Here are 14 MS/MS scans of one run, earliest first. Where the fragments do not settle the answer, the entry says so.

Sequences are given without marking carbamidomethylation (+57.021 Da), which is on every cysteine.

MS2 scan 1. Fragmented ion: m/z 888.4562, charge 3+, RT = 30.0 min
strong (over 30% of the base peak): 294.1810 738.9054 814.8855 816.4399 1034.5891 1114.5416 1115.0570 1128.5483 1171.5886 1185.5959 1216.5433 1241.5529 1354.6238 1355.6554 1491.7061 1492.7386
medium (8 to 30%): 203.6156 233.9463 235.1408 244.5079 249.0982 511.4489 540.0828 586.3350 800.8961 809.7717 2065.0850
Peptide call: SEEEAPARLEELHHAKEEGIIFK via the M+1 peak, fairly confident
Modifications: none
Share of listed intensity explained: 32%
Bond coverage: 5 of 22
Taxon: Anaerostipes caccae
Order not fixed by the main ion series: S1-E11, L12-H13, A15-I20, F22-K23
Assigned peaks:
mz,ion
294.1810,y2
1491.7061,b13
1128.5483,b20^2+
1034.5891,y9
814.8855,b14^2+
1241.5529,b11

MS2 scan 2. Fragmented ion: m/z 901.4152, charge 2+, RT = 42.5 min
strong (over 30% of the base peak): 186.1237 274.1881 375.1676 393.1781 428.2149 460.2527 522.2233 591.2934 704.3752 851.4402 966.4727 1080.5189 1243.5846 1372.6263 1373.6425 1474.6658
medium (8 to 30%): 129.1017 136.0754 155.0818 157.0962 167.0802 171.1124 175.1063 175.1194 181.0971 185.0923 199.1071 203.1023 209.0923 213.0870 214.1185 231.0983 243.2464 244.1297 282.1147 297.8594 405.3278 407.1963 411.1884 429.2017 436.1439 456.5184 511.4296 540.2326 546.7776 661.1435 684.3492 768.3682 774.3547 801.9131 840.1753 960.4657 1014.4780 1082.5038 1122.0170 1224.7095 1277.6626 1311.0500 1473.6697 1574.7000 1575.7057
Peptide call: EPTTEYNDFIMGEVR via the M+1 peak, confident
Modifications: none
Share of listed intensity explained: 50%
Bond coverage: 11 of 14
Taxon: Anaerostipes caccae
Order not fixed by the main ion series: E1-T3, G12-E13
Assigned peaks:
mz,ion
1243.5846,y10
1080.5189,y9
460.2527,y4
851.4402,y7
591.2934,y5
1372.6263,y11
274.1881,y2
966.4727,y8
704.3752,y6
1474.6658,y12 M+1
540.2326,b5-H2O
199.1071,a2
175.1194,y1
411.1884,b4-H2O
185.0923,int. TT-H2O
209.0923,b2-H2O
175.1063,int. TT-CO
1473.6697,y12
213.0870,int. TE-H2O
203.1023,int. TT
429.2017,b4
231.0983,int. TE
136.0754,Imm-Y

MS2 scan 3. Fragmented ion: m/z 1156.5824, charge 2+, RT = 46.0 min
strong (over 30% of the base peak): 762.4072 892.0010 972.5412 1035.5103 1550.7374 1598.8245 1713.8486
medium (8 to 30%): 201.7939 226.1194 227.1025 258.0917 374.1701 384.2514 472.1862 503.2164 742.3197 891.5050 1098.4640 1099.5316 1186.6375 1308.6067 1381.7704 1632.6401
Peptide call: NKPCVN(+0.98)GCPVNVPIPEFIEK, fairly confident
Modifications: deamidation on N6
Precursor mass error: +7.0 ppm
Share of listed intensity explained: 71%
Bond coverage: 7 of 19
Taxon: Anaerostipes caccae
Order not fixed by the main ion series: P3-V5, G7-C8, P9-V12, P13-I14, P15-K20
Assigned peaks:
mz,ion
762.4072,y6
972.5412,y8
1035.5103,y18^2+
1550.7374,b14
1713.8486,y15
1598.8245,y14
1381.7704,y12
374.1701,int. PEF
226.1194,b2-NH3
472.1862,int. PCVN(+0.98)
1099.5316,y19^2+
227.1025,int. PE
258.0917,int. PC

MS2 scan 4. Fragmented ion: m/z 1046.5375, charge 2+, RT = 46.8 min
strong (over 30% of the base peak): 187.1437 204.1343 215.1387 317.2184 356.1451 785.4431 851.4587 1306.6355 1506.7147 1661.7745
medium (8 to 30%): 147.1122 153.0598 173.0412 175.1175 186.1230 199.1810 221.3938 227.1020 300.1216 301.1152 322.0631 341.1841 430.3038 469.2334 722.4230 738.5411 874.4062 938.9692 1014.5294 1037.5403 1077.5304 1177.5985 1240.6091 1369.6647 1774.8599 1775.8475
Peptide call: TILSGIHEYYEPEELIGK via the M+1 peak, confident
Modifications: none
Share of listed intensity explained: 81%
Bond coverage: 11 of 17
Taxon: Anaerostipes caccae
Order not fixed by the main ion series: T1-I2, L3-I6, P12-E14
Assigned peaks:
mz,ion
1306.6355,b11
785.4431,y7
204.1343,y2
356.1451,int. EPE
1661.7745,b14
187.1437,a2
1506.7147,y12
317.2184,y3
851.4587,b8
215.1387,b2
722.4230,b7
1014.5294,b9
1177.5985,b10
1037.5403,prec-NH3^2+
227.1020,int. EP
1240.6091,y10
1369.6647,y11
430.3038,y4
469.2334,int. PEEL
938.9692,y16^2+
1774.8599,b15
147.1122,y1
186.1230,y2-H2O

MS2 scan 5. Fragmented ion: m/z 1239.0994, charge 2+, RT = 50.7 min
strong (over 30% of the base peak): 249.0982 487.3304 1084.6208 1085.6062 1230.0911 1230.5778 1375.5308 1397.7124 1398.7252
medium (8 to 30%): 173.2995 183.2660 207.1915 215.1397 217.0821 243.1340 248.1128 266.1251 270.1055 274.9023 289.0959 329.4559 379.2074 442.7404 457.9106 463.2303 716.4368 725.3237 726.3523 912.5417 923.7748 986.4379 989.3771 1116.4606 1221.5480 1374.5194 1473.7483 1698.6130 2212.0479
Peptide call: QHLTFDFDEGSDPICQVNIIK via the M+1 peak, tentative
Assigned peaks:
mz,ion
1230.0911,prec-NH3^2+
1084.6208,y9
1375.5308,b12-NH3
249.0982,b2-NH3
487.3304,y4
463.2303,b4-NH3
379.2074,b3
986.4379,b8-H2O
725.3237,b6-NH3
1116.4606,b9-NH3
266.1251,b2
248.1128,b2-H2O

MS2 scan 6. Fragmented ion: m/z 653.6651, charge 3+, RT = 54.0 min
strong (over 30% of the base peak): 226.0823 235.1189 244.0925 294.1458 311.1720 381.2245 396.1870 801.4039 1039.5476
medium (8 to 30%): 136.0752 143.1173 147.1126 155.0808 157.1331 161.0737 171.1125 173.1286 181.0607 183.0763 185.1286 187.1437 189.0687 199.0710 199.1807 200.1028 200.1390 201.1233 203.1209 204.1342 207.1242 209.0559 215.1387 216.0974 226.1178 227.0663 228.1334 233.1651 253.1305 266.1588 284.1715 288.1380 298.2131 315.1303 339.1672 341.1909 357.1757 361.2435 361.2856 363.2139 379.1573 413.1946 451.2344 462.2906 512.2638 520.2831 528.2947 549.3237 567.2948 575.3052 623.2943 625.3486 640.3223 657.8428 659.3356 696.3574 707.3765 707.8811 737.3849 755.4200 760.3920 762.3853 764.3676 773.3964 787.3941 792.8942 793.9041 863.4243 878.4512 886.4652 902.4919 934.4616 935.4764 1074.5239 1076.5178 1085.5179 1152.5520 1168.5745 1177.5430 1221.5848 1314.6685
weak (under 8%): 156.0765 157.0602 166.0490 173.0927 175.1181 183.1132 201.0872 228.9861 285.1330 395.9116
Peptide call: ENIGMVFQHFNLFPHK via the M+1 peak, confident
Modifications: none
Share of listed intensity explained: 42%
Bond coverage: 11 of 15
Taxon: Anaerostipes caccae
Order not fixed by the main ion series: E1-N2, G4-M5, F7-Q8, N11-L12
Assigned peaks:
mz,ion
381.2245,y3
244.0925,b2
226.0823,b2-H2O
396.1870,b4-H2O
1039.5476,y8
801.4039,y13^2+
902.4919,y7
707.8811,y11^2+ M+1
284.1715,y2
657.8428,y10^2+
339.1672,b3-H2O
755.4200,y6
288.1380,int. GMV
707.3765,y11^2+
520.2831,y8^2+
147.1126,y1
528.2947,y4
413.1946,int. FQH
1314.6685,y10
357.1757,b3
363.2139,y3-H2O
792.8942,y13-NH3^2+
266.1588,y2-H2O
216.0974,a2
512.2638,int. VFQH
227.0663,b2-NH3

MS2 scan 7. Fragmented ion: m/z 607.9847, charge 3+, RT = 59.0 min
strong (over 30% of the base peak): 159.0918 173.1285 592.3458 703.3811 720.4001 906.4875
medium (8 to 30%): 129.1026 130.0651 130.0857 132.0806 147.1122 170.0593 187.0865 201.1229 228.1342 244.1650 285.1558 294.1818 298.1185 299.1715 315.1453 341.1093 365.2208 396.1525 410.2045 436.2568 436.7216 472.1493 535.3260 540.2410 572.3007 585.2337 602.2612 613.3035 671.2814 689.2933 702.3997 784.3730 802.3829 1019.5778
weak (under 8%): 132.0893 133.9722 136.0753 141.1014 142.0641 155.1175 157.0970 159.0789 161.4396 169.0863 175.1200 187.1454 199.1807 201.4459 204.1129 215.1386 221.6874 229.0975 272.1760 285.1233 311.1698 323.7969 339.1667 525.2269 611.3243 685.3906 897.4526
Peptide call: TVQGDGMLLWQGVAAFK via the M+1 peak, confident
Modifications: none
Share of listed intensity explained: 67%
Bond coverage: 11 of 16
Taxon: Anaerostipes caccae
Order not fixed by the main ion series: T1-V2, Q3-M7
Assigned peaks:
mz,ion
159.0918,Imm-W
592.3458,y6
173.1285,a2
906.4875,y8
703.3811,y7-NH3
720.4001,y7
129.1026,y1-H2O
365.2208,y3
294.1818,y2
436.2568,y4
147.1122,y1
802.3829,b8
689.2933,b7
1019.5778,y9
671.2814,b7-H2O
784.3730,b8-H2O
201.1229,b2
535.3260,y5
228.1342,int. VQ
315.1453,int. WQ
299.1715,int. GVAA
285.1558,int. VQG
540.2410,b6-H2O
130.0857,y1-NH3
897.4526,b9-H2O
311.1698,b3-H2O
157.0970,int. GV

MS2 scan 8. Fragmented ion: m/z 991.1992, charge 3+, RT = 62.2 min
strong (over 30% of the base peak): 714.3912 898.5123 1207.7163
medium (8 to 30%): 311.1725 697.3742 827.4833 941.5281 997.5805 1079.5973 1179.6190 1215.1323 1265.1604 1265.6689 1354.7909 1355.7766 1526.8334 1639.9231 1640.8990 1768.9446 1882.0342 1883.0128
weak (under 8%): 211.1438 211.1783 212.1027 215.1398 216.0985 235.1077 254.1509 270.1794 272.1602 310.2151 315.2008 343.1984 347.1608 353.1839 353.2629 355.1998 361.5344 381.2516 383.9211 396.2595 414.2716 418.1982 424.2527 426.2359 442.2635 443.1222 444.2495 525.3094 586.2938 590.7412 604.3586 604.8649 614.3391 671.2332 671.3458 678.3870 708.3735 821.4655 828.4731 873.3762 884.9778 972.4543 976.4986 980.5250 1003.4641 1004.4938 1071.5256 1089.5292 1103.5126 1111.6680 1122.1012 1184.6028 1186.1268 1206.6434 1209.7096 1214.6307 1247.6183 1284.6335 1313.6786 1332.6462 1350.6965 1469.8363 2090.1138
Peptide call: VATGLTADCTVLEIGDFPLVAIPGREQK via the M+1 peak, confident
Modifications: only the fixed ones
Share of listed intensity explained: 65%
Bond coverage: 15 of 27
Taxon: Anaerostipes caccae
Order not fixed by the main ion series: V1-T3, G4-L5, D8-V11, P18-L19, P23-K28
Assigned peaks:
mz,ion
714.3912,y6
898.5123,y8
1207.7163,y11
1526.8334,y14
1265.6689,y23^2+ M+1
1354.7909,y12
997.5805,y9
827.4833,y7
1215.1323,y22^2+ M+1
1639.9231,y15
697.3742,y6-NH3
1768.9446,y16
1265.1604,y23^2+
1882.0342,y17
941.5281,y17^2+
311.1725,b4-H2O
381.2516,int. PLVA
442.2635,b5
343.1984,int. ATGL
1214.6307,y22^2+
604.8649,y11^2+ M+1
1089.5292,b11
1071.5256,b11-H2O
414.2716,a5
272.1602,b3
254.1509,b3-H2O
1469.8363,y13
215.1398,int. LT
972.4543,b10-H2O
884.9778,y16^2+
1184.6028,b12-H2O
525.3094,b6-H2O
604.3586,y11^2+
211.1438,int. PL
614.3391,b7
310.2151,int. PLV
424.2527,b5-H2O

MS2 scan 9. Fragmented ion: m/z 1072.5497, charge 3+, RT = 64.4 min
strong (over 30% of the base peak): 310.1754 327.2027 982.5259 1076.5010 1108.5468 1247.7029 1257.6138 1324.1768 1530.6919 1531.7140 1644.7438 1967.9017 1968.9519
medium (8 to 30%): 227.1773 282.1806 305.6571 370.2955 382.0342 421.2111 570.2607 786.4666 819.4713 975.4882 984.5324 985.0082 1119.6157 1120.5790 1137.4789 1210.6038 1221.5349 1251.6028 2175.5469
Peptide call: NVLLEHLYHKPLLN(+0.98)PDELYETLMEYK, fairly confident or NVLLEHLYHKPLLNPDELYETLMEYK via the M+1 peak, doubtful
Either deamidation, or the instrument picked a heavier isotope.
Modifications: deamidation on N14
Precursor mass error: +0.4 ppm
Share of listed intensity explained: 52%
Bond coverage: 10 of 25
Taxon: Anaerostipes caccae
Order not fixed by the main ion series: N1-L3, L4-E5, H6-L7, P11-N14, P15-L18, Y19-L22, M23-E24, Y25-K26
Assigned peaks, taking the likeliest candidate:
mz,ion
1530.6919,y12
327.2027,b3
1324.1768,y21^2+
1076.5010,y8
1247.7029,b10
310.1754,y2
982.5259,b8
1968.9519,y16
1108.5468,y18-H2O^2+
1119.6157,b9
819.4713,b7
227.1773,int. LL
421.2111,y3-H2O
570.2607,y4

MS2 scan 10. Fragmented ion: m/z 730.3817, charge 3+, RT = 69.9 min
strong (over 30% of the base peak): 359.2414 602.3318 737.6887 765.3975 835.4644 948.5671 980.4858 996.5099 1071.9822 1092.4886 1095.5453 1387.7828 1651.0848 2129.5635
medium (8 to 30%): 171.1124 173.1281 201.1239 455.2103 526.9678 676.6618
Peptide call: SLGNGIDPLEVISQYGADALR via the M+1 peak, fairly confident
Modifications: none
Share of listed intensity explained: 48%
Bond coverage: 6 of 20
Taxon: Anaerostipes caccae
Order not fixed by the main ion series: S1-L2, G3-E10, V11-I12, S13-Q14, G16-D18, A19-R21
Assigned peaks:
mz,ion
980.4858,y9
765.3975,y7
602.3318,y6
996.5099,b10
359.2414,y3
201.1239,b2
171.1124,int. LG
173.1281,a2

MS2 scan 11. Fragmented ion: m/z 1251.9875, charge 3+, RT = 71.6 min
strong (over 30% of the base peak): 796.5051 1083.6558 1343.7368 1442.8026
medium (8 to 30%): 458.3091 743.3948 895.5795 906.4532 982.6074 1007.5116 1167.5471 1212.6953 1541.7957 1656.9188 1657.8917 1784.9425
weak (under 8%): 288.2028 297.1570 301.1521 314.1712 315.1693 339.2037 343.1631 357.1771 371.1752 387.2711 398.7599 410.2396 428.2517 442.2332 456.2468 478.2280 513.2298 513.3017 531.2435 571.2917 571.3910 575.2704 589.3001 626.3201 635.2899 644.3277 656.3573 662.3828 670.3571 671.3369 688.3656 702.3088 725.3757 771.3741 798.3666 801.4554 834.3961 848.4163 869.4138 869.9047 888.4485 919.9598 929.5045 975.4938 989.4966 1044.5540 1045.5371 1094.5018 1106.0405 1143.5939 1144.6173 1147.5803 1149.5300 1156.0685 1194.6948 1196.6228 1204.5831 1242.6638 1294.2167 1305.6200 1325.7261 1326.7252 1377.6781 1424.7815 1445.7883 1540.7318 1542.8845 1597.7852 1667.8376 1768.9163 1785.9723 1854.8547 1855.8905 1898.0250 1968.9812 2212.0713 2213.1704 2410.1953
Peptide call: TEDGKIVYTCPLYGGTVLQDVVMETSVPQIAVLR via the M+2 peak, fairly confident or TEDGKIVYTCPLYGGTVLQ(+0.98)DVVMETSVPQIAVLR via the M+1 peak, doubtful
Either deamidation, or the instrument picked a heavier isotope.
Modifications: only the fixed ones
Share of listed intensity explained: 76%
Bond coverage: 24 of 33
Taxon: Anaerostipes caccae
Order not fixed by the main ion series: T1-K5, P11-L12, G15-V17, P28-Q29, L33-R34
Assigned peaks, taking the likeliest candidate:
mz,ion
796.5051,y7
1343.7368,y12
1442.8026,y13
1083.6558,y10
1212.6953,y11
982.6074,y9
895.5795,y8
743.3948,b7
1167.5471,b10
906.4532,b8
458.3091,y4
1007.5116,b9
1656.9188,y15
1784.9425,y16
531.2435,b5
1377.6781,b12
1540.7318,b13
644.3277,b6
387.2711,y3
1898.0250,y17
869.4138,b16-H2O^2+
410.2396,int. PQIA
1106.0405,b20^2+
1326.7252,y12-NH3
288.2028,y2
1325.7261,y12-H2O
357.1771,int. LQD
1194.6948,y11-H2O
1149.5300,b10-H2O
571.3910,y5
339.2037,int. PQI
371.1752,int. CPL
989.4966,b9-H2O
1597.7852,b14
1424.7815,y13-H2O
888.4485,b8-H2O
975.4938,b18-H2O^2+
314.1712,int. DVV
589.3001,int. PLYGGT
315.1693,int. GGTV
626.3201,b6-H2O
442.2332,int. QDVV
513.2298,b5-H2O
869.9047,b16-NH3^2+
725.3757,b7-H2O
398.7599,y7^2+
301.1521,int. DGK
456.2468,int. VLQD
575.2704,b10-H2O^2+
343.1631,int. QDV

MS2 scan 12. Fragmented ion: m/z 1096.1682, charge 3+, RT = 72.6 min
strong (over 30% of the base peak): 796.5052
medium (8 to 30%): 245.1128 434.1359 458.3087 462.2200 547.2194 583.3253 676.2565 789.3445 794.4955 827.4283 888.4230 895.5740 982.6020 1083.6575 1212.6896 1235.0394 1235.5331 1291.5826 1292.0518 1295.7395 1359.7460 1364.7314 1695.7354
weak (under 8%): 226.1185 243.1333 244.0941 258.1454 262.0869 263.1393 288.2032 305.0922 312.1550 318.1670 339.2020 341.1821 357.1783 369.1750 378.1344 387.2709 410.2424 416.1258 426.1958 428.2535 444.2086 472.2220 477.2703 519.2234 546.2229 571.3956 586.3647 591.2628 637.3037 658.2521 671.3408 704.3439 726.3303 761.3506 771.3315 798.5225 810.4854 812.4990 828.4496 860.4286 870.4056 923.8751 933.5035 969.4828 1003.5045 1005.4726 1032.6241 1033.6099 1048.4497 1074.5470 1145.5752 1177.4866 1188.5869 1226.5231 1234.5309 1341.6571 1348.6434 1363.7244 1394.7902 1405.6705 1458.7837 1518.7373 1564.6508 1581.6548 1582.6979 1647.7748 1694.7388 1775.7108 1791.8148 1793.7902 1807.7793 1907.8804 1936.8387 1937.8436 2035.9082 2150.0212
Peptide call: CGSEIELVCEGPDEEAALAHATELIESGLGE via the M+1 peak, confident
Modifications: only the fixed ones
Share of listed intensity explained: 26%
Bond coverage: 14 of 30
Taxon: Anaerostipes caccae
Order not fixed by the main ion series: C1-S3, G11-A16, A17-E23, S27-G28, L29-E31
Assigned peaks:
mz,ion
789.3445,b7
888.4230,b8
1235.5331,b23^2+ M+1
676.2565,b6
434.1359,b4
462.2200,y5
547.2194,b5
1235.0394,b23^2+
1291.5826,b24^2+
591.2628,y6
416.1258,b4-H2O
357.1783,y4-H2O
305.0922,b3
258.1454,int. SGL
318.1670,y3
519.2234,a5
1048.4497,b9
1177.4866,b10
704.3439,y7
870.4056,b8-H2O
771.3315,b7-H2O
658.2521,b6-H2O
444.2086,y5-H2O
1775.7108,b16
761.3506,a7

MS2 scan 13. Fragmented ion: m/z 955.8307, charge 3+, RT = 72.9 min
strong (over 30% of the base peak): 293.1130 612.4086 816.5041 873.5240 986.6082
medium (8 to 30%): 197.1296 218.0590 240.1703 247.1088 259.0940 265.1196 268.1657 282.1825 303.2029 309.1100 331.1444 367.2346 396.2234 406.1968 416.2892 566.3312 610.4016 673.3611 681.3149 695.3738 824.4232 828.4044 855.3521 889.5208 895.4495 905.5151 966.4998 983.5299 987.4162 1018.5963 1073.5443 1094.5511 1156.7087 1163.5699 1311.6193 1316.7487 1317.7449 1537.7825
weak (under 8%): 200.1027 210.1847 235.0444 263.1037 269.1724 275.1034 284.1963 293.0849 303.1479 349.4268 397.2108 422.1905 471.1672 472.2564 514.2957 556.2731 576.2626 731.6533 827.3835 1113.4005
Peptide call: LGLVGGLSYQDILTYFKSDKSAGQM(+15.99)R via the M+2 peak, tentative
Assigned peaks:
mz,ion
824.4232,y14^2+
610.4016,b7
397.2108,y7^2+
284.1963,b3

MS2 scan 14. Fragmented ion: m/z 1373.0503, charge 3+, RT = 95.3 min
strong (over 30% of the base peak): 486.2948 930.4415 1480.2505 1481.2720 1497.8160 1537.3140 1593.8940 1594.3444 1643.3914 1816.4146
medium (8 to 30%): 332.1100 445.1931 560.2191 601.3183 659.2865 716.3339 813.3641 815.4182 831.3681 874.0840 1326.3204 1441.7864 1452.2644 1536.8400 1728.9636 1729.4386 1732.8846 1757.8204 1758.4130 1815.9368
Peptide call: DLDTDVTAVLIGSEVKDLADELAAYGADKVIVVDDPELK via the M+2 peak, fairly confident
Modifications: none
Share of listed intensity explained: 46%
Bond coverage: 10 of 38
Taxon: Anaerostipes caccae
Order not fixed by the main ion series: D1-T4, T7-A8, G12-Y25, G26-V32, V33-D34, P36-K39
Assigned peaks:
mz,ion
486.2948,y4
930.4415,b9
1480.2505,y28^2+
1497.8160,y14
560.2191,b5
813.3641,b8-H2O
601.3183,y5
815.4182,y7
831.3681,b8
659.2865,b6
445.1931,b4
332.1100,int. DTD

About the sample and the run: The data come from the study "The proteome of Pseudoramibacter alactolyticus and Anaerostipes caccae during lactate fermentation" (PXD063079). Species in the dataset: Anaerostipes caccae and Pseudoramibacter alactolyticus. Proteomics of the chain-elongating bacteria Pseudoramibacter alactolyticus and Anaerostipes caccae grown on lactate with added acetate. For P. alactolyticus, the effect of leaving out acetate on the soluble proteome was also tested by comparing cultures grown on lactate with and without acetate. The digesting enzyme was trypsin. Fragmentation was carried out by HCD, with Q Exactive as the instrument.